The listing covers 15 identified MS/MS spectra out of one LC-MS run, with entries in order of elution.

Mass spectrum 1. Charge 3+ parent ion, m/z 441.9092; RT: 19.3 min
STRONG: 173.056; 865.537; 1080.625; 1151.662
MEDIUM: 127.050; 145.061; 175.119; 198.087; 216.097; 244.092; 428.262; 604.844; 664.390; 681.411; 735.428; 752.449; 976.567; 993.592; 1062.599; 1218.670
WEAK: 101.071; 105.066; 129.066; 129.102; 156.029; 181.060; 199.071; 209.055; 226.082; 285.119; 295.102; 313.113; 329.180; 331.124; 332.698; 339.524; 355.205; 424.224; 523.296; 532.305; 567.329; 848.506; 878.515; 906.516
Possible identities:
- DGASQLAPRPGVR 0.99
Formula: C55H94N20O18
Bonds covered: 9 of 12
Protein match: Metallo-beta-lactamase domain-containing protein (SMACR_00316, A0A8S9A562)
Species: Sordaria macrospora
Observed mass: 1322.706 Da
Assignments:
175.119 → y1
428.262 → y4
681.411 → y6
752.449 → y7
865.537 → y8
993.592 → y9
1080.625 → y10
1151.662 → y11
604.844 → y12++
173.056 → b2
244.092 → b3
331.124 → b4
567.329 → y5-NH3
664.390 → y6-NH3
332.698 → y6-NH3++
735.428 → y7-NH3
848.506 → y8-NH3
976.567 → y9-NH3
532.305 → y10-NH3++
226.082 → b3-H2O
313.113 → b4-H2O
145.061 → a2
216.097 → a3
129.066 → int GA
329.180 → int SQL
101.071 → immonium Q

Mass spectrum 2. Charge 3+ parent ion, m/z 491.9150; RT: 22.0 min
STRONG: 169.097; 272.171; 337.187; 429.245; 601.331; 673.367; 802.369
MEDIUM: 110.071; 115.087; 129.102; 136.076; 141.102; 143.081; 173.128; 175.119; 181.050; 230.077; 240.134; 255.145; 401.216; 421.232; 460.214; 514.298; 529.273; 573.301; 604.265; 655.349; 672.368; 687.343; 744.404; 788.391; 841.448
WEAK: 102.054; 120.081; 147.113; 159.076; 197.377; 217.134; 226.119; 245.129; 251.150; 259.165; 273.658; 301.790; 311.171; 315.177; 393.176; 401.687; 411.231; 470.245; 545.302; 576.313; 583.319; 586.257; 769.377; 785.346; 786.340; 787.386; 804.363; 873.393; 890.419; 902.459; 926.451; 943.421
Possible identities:
- SRDTLNDASLEPR 0.99
Formula: C59H100N20O24
Bonds covered: 9 of 12
Protein match: DEAD/DEAH box helicase (SMACR_01134, A0A8S8ZM46)
Species: Sordaria macrospora
Observed mass: 1472.723 Da
Assignments:
175.119 → y1
272.171 → y2
401.216 → y3
514.298 → y4
601.331 → y5
672.368 → y6
787.386 → y7
460.214 → b4
573.301 → b5
687.343 → b6
802.369 → b7
401.687 → b7++
255.145 → y2-NH3
583.319 → y5-H2O
655.349 → y6-NH3
769.377 → y7-H2O
785.346 → b7-NH3
393.176 → b7-NH3++
943.421 → b9-NH3
545.302 → a5
159.076 → int AS
230.077 → int ND
102.054 → immonium E
Probably mixed in: AAPAPFPQGK/2 at m/z 492.27, with b2 143.081, y1 147.113, b3 240.134, b4 311.171, y4 429.245, y5 576.313, y6 673.367, y7 744.404

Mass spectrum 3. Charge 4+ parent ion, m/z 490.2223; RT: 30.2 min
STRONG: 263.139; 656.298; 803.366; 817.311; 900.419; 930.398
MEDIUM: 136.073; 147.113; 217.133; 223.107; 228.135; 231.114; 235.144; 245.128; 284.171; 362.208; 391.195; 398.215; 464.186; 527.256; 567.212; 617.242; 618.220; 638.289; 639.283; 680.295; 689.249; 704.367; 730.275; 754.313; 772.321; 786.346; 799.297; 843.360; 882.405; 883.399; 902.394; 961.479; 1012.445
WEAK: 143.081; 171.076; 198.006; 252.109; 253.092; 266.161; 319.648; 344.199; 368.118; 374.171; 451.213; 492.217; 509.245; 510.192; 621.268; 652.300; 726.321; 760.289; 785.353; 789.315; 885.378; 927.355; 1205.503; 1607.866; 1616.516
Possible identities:
- GASYDDHAAGLPFEENHK 0.90
Formula: C85H120N24O30
Bonds covered: 8 of 17
Protein match: Nitronate monooxygenase domain-containing protein (SMACR_06122, A0A8S8ZWE9)
Species: Sordaria macrospora
Observed mass: 1956.860 Da
Assignments:
147.113 → y1
284.171 → y2
398.215 → y3
527.256 → y4
656.298 → y5
803.366 → y6
900.419 → y7
817.311 → b8
266.161 → y2-H2O
509.245 → y4-H2O
638.289 → y5-H2O
319.648 → y5-H2O++
785.353 → y6-H2O
786.346 → y6-NH3
882.405 → y7-H2O
883.399 → y7-NH3
799.297 → b8-H2O
927.355 → b10-H2O
464.186 → b10-H2O++
789.315 → a8
143.081 → int AA
217.133 → int PF-CO
245.128 → int PF
252.109 → int NH
253.092 → int DH
368.118 → int DDH
374.171 → int PFE
510.192 → int EENH
754.313 → int PFEENH

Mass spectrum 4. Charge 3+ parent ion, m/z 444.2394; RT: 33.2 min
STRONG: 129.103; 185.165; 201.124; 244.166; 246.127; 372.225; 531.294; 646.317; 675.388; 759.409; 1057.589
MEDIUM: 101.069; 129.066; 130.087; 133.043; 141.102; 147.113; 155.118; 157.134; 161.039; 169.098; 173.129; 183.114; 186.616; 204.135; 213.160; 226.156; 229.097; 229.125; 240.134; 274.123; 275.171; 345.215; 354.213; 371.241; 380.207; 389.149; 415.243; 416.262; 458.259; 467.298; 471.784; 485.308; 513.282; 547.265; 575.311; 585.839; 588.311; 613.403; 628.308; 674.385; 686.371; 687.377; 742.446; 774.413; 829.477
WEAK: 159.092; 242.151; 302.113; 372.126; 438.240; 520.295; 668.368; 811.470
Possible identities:
- C[Carbamidomethyl]IDLSEKLPAGK 0.99
Formula: C57H99N15O19S
Bonds covered: 11 of 11
Protein match: Uncharacterized protein (SMACR_00871, A0A8S9A7H8)
Species: Sordaria macrospora
Observed mass: 1329.696 Da
Assignments:
147.113 → y1
204.135 → y2
275.171 → y3
372.225 → y4
186.616 → y4++
485.308 → y5
613.403 → y6
742.446 → y7
829.477 → y8
415.243 → y8++
471.784 → y9++
1057.589 → y10
585.839 → y11++
274.123 → b2
389.149 → b3
129.103 → y1-H2O
130.087 → y1-NH3
354.213 → y4-H2O
811.470 → y8-H2O
520.295 → y10-H2O++
133.043 → a1
246.127 → a2
438.240 → p-H2O+++
458.259 → int LSEK
Probably mixed in: GAIDWTPK/2 at m/z 444.23, with b2 129.066, b3 242.151, y2 244.166, y3 345.215, y4 531.294, y5 646.317, y6 759.409

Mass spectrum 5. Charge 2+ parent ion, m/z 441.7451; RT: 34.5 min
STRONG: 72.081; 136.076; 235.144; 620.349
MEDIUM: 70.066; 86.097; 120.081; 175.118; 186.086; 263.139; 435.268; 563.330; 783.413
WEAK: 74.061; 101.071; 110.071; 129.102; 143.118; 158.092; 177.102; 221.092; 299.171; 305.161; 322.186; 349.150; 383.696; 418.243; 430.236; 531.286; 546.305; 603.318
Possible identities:
- VYGQLFR 0.99
Formula: C42H63N11O10
Bonds covered: 6 of 6
Protein match: EDE1 protein (SMACR_08160, A0A8S8ZCT8)
Species: Sordaria macrospora
Observed mass: 881.476 Da
Assignments:
175.118 → y1
322.186 → y2
435.268 → y3
563.330 → y4
620.349 → y5
783.413 → y6
263.139 → b2
158.092 → y1-NH3
305.161 → y2-NH3
418.243 → y3-NH3
546.305 → y4-NH3
603.318 → y5-NH3
383.696 → y6-NH3++
235.144 → a2
186.086 → int GQ
221.092 → int YG
299.171 → int GQL
349.150 → int YGQ
72.081 → immonium V
86.097 → immonium L/I
101.071 → immonium Q
120.081 → immonium F
136.076 → immonium Y

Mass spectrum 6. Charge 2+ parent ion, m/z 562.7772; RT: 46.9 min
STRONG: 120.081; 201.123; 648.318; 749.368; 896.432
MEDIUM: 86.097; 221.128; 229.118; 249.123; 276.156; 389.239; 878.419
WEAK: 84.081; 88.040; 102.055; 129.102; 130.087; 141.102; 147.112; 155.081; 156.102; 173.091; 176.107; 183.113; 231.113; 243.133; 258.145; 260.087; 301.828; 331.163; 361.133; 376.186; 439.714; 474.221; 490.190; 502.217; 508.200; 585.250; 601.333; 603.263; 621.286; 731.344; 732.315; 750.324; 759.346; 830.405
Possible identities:
- DIFTSGDLEK 0.99
Formula: C49H77N11O19
Bonds covered: 7 of 9
Protein match: UDP-glucose:glycoprotein glucosyltransferase (SMACR_03536, A0A8S9A3Y6)
Species: Sordaria macrospora
Observed mass: 1123.540 Da
Assignments:
147.112 → y1
276.156 → y2
389.239 → y3
648.318 → y6
749.368 → y7
896.432 → y8
229.118 → b2
376.186 → b3
621.286 → b6
129.102 → y1-H2O
130.087 → y1-NH3
258.145 → y2-H2O
878.419 → y8-H2O
439.714 → y8-H2O++
88.040 → a1
201.123 → a2
221.128 → int FT-CO
231.113 → int FT-H2O
243.133 → int LE
249.123 → int FT
260.087 → int SGD
361.133 → int TSGD
84.081 → immonium K-NH3
86.097 → immonium L/I
102.055 → immonium E
120.081 → immonium F

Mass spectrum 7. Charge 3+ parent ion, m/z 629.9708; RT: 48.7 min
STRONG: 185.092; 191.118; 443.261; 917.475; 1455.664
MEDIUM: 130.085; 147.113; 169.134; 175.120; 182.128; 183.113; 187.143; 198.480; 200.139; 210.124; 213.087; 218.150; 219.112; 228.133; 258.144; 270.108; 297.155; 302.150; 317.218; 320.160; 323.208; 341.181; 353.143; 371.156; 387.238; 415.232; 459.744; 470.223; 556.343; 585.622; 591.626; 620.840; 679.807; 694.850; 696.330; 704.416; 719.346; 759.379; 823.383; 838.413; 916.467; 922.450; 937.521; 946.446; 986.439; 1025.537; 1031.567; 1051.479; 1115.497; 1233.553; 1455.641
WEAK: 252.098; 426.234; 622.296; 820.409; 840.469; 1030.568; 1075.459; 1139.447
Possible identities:
- AFTIPDKEYTM[Oxidation]EEVAK 0.99
Formula: C84H130N18O29S
Bonds covered: 11 of 15
Protein match: fumarate reductase (NADH) (SMACR_05782, A0A8S8ZKZ3)
Species: Sordaria macrospora
Observed mass: 1886.891 Da
Assignments:
147.113 → y1
218.150 → y2
317.218 → y3
823.383 → y7
986.439 → y8
1115.497 → y9
622.296 → y10++
679.807 → y11++
1455.664 → y12
219.112 → b2
320.160 → b3
130.085 → y1-NH3
200.139 → y2-H2O
922.450 → y8-CH4SO
302.150 → b3-H2O
415.232 → b4-H2O
191.118 → a2
341.181 → int PDK
470.223 → int PDKE
Probably mixed in: DPGTESFESPHFIPAQK/3 at m/z 629.64, with b2 213.087, b3 270.108, b4 371.156, y4 443.261, y5 556.343, y7 840.469, y8 937.521

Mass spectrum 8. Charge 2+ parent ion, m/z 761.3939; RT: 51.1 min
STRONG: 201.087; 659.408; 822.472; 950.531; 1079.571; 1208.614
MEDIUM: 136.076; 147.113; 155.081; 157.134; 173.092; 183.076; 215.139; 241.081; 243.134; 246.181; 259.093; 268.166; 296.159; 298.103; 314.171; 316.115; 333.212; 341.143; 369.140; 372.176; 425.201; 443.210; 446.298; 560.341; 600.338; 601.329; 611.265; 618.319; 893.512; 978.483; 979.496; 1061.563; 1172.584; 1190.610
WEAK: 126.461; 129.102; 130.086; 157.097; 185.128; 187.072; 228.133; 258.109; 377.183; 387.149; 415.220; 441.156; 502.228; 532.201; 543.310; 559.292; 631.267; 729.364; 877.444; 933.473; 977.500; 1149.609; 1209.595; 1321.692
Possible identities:
- EAIEEGAYVNLSVK 0.99
Formula: C67H108N16O24
Bonds covered: 12 of 13
Protein match: Phosphatidylglycerol/phosphatidylinositol transfer protein (SMACR_01756, A0A8S9A4E4)
Species: Sordaria macrospora
Observed mass: 1520.773 Da
Assignments:
147.113 → y1
246.181 → y2
333.212 → y3
446.298 → y4
560.341 → y5
659.408 → y6
822.472 → y7
893.512 → y8
950.531 → y9
1079.571 → y10
1208.614 → y11
1321.692 → y12
201.087 → b2
314.171 → b3
443.210 → b4
129.102 → y1-H2O
130.086 → y1-NH3
543.310 → y5-NH3
1061.563 → y10-H2O
1190.610 → y11-H2O
183.076 → b2-H2O
296.159 → b3-H2O
425.201 → b4-H2O
611.265 → b6-H2O
173.092 → a2
415.220 → a4
157.134 → int AI-CO
185.128 → int AI
187.072 → int EG
215.139 → int IE-CO
228.133 → int NL
241.081 → int EE-H2O
243.134 → int IE
258.109 → int EGA
259.093 → int EE
298.103 → int EEG-H2O
316.115 → int EEG
372.176 → int IEE
377.183 → int YVN
387.149 → int EEGA
136.076 → immonium Y

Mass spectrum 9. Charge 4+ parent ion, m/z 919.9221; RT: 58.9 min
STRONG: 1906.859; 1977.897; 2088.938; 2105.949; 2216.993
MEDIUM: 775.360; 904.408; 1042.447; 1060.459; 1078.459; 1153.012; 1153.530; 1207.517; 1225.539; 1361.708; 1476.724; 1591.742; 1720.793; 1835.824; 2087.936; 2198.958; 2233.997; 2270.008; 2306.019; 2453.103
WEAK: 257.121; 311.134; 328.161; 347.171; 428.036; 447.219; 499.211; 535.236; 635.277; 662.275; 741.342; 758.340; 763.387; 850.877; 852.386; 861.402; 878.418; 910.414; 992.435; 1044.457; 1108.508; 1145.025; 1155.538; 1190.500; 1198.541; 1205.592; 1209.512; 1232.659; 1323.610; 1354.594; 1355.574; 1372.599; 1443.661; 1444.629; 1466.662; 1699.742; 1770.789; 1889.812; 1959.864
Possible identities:
- YPSAENLESSFFAQQAADEDDEESEKRSEVIR 0.98
Formula: C155H234N42O62
Bonds covered: 16 of 31
Protein match: Mannose-1-phosphate guanyltransferase (SMACR_06963, A0A8S8ZJ48)
Species: Sordaria macrospora
Observed mass: 3675.659 Da
Assignments:
1232.659 → y10
1361.708 → y11
1476.724 → y12
1591.742 → y13
1720.793 → y14
1835.824 → y15
1906.859 → y16
1977.897 → y17
2105.949 → y18
2233.997 → y19
1153.012 → y20++
662.275 → b6
775.360 → b7
904.408 → b8
1078.459 → b10
1225.539 → b11
1372.599 → b12
1443.661 → b13
1699.742 → b15
1770.789 → b16
852.386 → y14-NH3++
1889.812 → y16-NH3
1959.864 → y17-H2O
2087.936 → y18-H2O
2088.938 → y18-NH3
1044.457 → y18-H2O++
2216.993 → y19-NH3
1108.508 → y19-H2O++
758.340 → b7-NH3
1060.459 → b10-H2O
1207.517 → b11-H2O
1354.594 → b12-H2O
1355.574 → b12-NH3
257.121 → int QQ
328.161 → int AQQ
347.171 → int FAQ
499.211 → int PSAEN

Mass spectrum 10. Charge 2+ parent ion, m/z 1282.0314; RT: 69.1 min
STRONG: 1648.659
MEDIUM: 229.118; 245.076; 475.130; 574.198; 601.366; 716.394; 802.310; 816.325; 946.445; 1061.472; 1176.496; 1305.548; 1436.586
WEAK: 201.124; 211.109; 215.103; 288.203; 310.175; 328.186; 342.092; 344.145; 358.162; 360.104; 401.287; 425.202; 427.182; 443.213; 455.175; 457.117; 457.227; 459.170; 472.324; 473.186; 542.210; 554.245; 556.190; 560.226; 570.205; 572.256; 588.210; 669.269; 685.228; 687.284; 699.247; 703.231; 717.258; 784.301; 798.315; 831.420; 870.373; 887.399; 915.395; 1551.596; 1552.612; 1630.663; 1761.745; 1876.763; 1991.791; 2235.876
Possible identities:
- EVVDEDDIPDMEDDDDDEAIIR 0.99
Formula: C103H159N25O49S
Bonds covered: 18 of 21
Protein match: Autophagy-related protein 3 (SMACR_05399, A0A8S8ZMV5)
Species: Sordaria macrospora
Observed mass: 2562.048 Da
Assignments:
288.203 → y2
401.287 → y3
472.324 → y4
601.366 → y5
716.394 → y6
831.420 → y7
946.445 → y8
1061.472 → y9
1176.496 → y10
1305.548 → y11
1436.586 → y12
1648.659 → y14
1761.745 → y15
1876.763 → y16
1991.791 → y17
2235.876 → y19
229.118 → b2
328.186 → b3
443.213 → b4
572.256 → b5
687.284 → b6
802.310 → b7
915.395 → b8
1630.663 → y14-H2O
816.325 → y14-NH3++
211.109 → b2-H2O
310.175 → b3-H2O
425.202 → b4-H2O
554.245 → b5-H2O
669.269 → b6-H2O
784.301 → b7-H2O
201.124 → a2
887.399 → a8
215.103 → int VD
245.076 → int DE
342.092 → int DED-H2O
344.145 → int VDE
360.104 → int DED
459.170 → int VDED
473.186 → int EDDI
475.130 → int DEDD

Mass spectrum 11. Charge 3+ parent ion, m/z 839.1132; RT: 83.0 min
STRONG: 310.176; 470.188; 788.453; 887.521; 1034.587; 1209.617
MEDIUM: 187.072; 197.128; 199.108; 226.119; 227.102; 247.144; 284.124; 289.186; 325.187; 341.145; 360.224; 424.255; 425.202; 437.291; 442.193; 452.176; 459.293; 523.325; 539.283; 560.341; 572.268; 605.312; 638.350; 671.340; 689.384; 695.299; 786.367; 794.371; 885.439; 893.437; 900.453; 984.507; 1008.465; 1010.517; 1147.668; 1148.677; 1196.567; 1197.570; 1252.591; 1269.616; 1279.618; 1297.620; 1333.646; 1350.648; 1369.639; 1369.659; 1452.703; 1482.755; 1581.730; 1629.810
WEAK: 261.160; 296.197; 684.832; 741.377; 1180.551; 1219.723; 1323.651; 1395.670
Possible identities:
- VPVNLKDEDGETALFVVETVAAAK 0.99
Formula: C112H183N27O38
Bonds covered: 15 of 23
Protein match: Ankyrin repeat protein (SMACR_07338, A0A8S8ZEH9)
Species: Sordaria macrospora
Observed mass: 2514.318 Da
Assignments:
289.186 → y3
360.224 → y4
459.293 → y5
560.341 → y6
689.384 → y7
788.453 → y8
887.521 → y9
1034.587 → y10
1147.668 → y11
197.128 → b2
296.197 → b3
523.325 → b5
1010.517 → b9
1196.567 → b11
1297.620 → b12
684.832 → b13++
741.377 → b14++
1279.618 → b12-H2O
1350.648 → b13-H2O
424.255 → int PVNL

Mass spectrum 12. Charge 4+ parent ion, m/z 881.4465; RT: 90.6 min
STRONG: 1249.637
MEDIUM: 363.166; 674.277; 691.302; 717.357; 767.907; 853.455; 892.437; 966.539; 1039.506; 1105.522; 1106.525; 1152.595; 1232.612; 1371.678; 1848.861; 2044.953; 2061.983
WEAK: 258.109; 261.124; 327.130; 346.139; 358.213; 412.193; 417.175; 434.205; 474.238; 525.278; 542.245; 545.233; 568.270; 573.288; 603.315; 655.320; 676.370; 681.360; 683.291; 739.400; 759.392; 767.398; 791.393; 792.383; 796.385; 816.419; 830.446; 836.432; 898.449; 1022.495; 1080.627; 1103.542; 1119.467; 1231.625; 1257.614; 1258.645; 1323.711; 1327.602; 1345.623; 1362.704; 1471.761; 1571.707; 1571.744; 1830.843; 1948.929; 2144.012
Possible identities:
- QAYAQEPDSELLKDPYVNVLPLFTDNTSNIK 0.90
Formula: C158H244N38O53
Bonds covered: 14 of 30
Protein match: Ankyrin repeat protein (SMACR_04900, A0A8S8ZRJ0)
Species: Sordaria macrospora
Observed mass: 3521.757 Da
Assignments:
676.370 → y6
791.393 → y7
892.437 → y8
1039.506 → y9
1152.595 → y10
1249.637 → y11
1362.704 → y12
363.166 → b3
434.205 → b4
691.302 → b6
1119.467 → b10
1345.623 → b12
1848.861 → b16
2061.983 → b18
1022.495 → y9-NH3
1231.625 → y11-H2O
1232.612 → y11-NH3
1258.645 → y22-NH3++
346.139 → b3-NH3
417.175 → b4-NH3
545.233 → b5-NH3
674.277 → b6-NH3
1327.602 → b12-H2O
1571.707 → b14-NH3
1830.843 → b16-H2O
2044.953 → b18-NH3
2144.012 → b19-NH3
258.109 → int QE
261.124 → int PY
358.213 → int PLF
474.238 → int PYVN
542.245 → int PDSEL

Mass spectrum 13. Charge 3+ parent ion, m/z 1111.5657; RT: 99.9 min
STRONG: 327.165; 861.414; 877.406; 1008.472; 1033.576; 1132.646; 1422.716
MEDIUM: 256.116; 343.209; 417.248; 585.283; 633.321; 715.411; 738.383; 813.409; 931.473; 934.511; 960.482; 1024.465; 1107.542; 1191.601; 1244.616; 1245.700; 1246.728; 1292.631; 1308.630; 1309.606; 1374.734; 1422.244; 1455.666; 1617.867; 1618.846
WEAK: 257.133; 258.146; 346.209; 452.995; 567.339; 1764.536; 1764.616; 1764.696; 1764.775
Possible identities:
- AAIRDPNPVVVLENELM[Oxidation]YGQVFPMSEAAQK 0.90
Formula: C147H234N38O46S2
Bonds covered: 13 of 29
Protein match: Pyruvate dehydrogenase E1 component subunit beta (SMACR_01215, A0A8S8ZN94)
Species: Sordaria macrospora
Observed mass: 3331.675 Da
Assignments:
346.209 → y3
417.248 → y4
633.321 → y6
861.414 → y8
1008.472 → y9
1107.542 → y10
1292.631 → y12
1455.666 → y13
738.383 → b7
934.511 → b9
1033.576 → b10
1132.646 → b11
1617.867 → b15
258.146 → y2-NH3

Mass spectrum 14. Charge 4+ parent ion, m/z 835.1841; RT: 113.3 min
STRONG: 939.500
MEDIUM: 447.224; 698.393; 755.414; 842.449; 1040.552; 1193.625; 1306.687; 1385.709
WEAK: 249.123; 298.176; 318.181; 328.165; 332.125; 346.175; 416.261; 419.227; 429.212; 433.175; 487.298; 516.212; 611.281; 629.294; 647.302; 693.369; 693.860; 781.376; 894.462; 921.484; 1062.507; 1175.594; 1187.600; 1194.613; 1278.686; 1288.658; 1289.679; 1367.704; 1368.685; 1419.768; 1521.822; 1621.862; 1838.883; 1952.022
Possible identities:
- MAETTIIADLLTHLDGSGIPTFTPSGPNAAGIR 0.90
Formula: C146H237N39O48S
Bonds covered: 14 of 32
Protein match: FAD-binding PCMH-type domain-containing protein (SMACR_09130, A0A8S8ZHL6)
Species: Sordaria macrospora
Observed mass: 3336.707 Da
Assignments:
416.261 → y4
487.298 → y5
698.393 → y7
755.414 → y8
842.449 → y9
939.500 → y10
1040.552 → y11
1187.600 → y12
1288.658 → y13
1385.709 → y14
693.369 → y14++
1289.679 → y26++
332.125 → b3
433.175 → b4
647.302 → b6
921.484 → y10-H2O
1367.704 → y14-H2O
1368.685 → y14-NH3
516.212 → b5-H2O
629.294 → b6-H2O
249.123 → int TF
328.165 → int PTF-H2O
346.175 → int PTF
447.224 → int PTFT

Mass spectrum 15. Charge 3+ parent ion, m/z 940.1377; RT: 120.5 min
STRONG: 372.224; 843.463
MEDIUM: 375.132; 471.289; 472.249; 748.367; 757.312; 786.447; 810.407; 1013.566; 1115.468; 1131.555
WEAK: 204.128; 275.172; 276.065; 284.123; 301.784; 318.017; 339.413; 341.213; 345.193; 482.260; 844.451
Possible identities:
- LINMFEPGEVVC[Carbamidomethyl]DVMAGIGPFAVPAGK 0.90
Formula: C127H200N30O36S3
Bonds covered: 9 of 26
Protein match: tRNA (guanine(37)-N1)-methyltransferase (TRM5, A0A8S8ZZ40)
Species: Sordaria macrospora
Observed mass: 2817.391 Da
Assignments:
275.172 → y3
372.224 → y4
471.289 → y5
786.447 → y8
843.463 → y9
1013.566 → y11
341.213 → b3
472.249 → b4
748.367 → b6
276.065 → int C[Carbamidomethyl]D
284.123 → int EPG
375.132 → int VC[Carbamidomethyl]D
482.260 → int PGEVV

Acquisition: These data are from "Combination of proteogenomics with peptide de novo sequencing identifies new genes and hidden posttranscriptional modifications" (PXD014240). Sample: Sordaria macrospora. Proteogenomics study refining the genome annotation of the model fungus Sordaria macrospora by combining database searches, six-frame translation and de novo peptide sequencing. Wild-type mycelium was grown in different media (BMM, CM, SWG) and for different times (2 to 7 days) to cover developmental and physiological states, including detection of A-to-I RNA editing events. Recorded for this sample: strain: R19027 (wild type); genotype: wild type; genome: PRJNA391581; material: mycelium; time: 7 days; medium: BMM liquid medium; method: trypsin digestion, pH 8. Proteolysis: trypsin.